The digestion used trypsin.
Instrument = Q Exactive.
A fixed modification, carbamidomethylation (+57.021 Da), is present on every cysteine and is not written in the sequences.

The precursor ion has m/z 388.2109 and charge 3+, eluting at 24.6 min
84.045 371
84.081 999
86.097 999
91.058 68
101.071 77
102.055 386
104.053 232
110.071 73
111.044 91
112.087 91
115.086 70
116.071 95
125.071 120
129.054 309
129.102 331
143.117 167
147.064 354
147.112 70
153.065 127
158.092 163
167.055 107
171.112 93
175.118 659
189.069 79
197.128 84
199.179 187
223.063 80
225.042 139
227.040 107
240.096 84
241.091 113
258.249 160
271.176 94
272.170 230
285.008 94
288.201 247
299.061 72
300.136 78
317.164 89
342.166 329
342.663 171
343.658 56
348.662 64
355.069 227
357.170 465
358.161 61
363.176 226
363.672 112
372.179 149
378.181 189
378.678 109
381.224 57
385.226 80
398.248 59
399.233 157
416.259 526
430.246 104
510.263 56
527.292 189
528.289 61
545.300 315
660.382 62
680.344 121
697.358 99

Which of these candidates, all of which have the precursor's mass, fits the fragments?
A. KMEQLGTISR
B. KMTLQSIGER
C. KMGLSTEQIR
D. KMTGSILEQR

Candidate C.

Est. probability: 99%
Explained peaks: immonium E-18 = 84.045, immonium K-17 = 84.081, immonium L/I = 86.097, immonium Q = 101.071, immonium E = 102.055, immonium M = 104.053, immonium R-17 = 112.087, y1-17 = 158.092, y1 = 175.118, y2-17 = 271.176, y2 = 288.201, b3-17 = 300.136, b3 = 317.164, y3-18 = 398.248, y3-17 = 399.233, y3 = 416.259, b4 = 430.246, y4-18 = 527.292, y4 = 545.300